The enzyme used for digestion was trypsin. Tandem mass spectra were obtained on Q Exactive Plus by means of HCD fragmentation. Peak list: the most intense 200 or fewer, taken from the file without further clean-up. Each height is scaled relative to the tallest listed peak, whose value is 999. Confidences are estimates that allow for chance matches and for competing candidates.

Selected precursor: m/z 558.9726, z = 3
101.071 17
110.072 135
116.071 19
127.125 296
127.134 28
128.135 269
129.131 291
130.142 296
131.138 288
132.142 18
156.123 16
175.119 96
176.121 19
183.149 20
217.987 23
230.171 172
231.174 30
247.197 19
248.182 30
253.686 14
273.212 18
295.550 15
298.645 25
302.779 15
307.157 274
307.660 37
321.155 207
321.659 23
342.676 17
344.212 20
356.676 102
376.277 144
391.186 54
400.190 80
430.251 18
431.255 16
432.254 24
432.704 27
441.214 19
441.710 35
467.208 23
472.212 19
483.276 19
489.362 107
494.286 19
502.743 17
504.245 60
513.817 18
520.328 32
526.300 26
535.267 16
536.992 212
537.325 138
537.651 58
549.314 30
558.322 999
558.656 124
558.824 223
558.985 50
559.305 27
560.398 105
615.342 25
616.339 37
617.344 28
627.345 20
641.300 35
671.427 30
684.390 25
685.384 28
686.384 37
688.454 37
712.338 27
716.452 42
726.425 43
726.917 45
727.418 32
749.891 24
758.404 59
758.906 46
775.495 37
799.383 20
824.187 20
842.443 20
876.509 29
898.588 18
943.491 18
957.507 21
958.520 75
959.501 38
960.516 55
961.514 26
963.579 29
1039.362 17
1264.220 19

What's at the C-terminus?
That is lysine (K).

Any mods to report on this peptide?
Yes, the peptide carries a TMT 6/10/11-plex tag on the N-terminus, carbamidomethylation on C2 and a TMT 6/10/11-plex tag on K11.

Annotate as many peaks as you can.
| m/z | ion |
|---|---|
| 376.277 | y1 |
| 489.362 | y2 |
| 688.454 | y4 |
| 775.495 | y5 |
| 963.579 | y7 |
| 344.212 | b1 |
| 504.245 | b2 |
| 641.300 | b3 |
| 321.155 | b3++ |
| 712.338 | b4 |
| 356.676 | b4++ |
| 799.383 | b5 |
| 400.190 | b5++ |
| 671.427 | y4-NH3 |
| 430.251 | y6-NH3++ |
| 391.186 | b5-H2O++ |
| 441.710 | b6-H2O++ |
| 101.071 | Imm-Q |
| 110.072 | Imm-H |
| 230.171 | whole tag |
| 127.125 | reporter ion |
| 127.134 | reporter ion |
| 128.135 | reporter ion |
| 129.131 | reporter ion |
| 130.142 | reporter ion |
| 131.138 | reporter ion |
| 132.142 | reporter ion M+1 |
| 231.174 | whole tag M+1 |
| 321.659 | b3++ M+1 |

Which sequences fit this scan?
[+229.1629]-NC[+57.0215]HASTSQALK[+229.1629] (almost certain, 99%)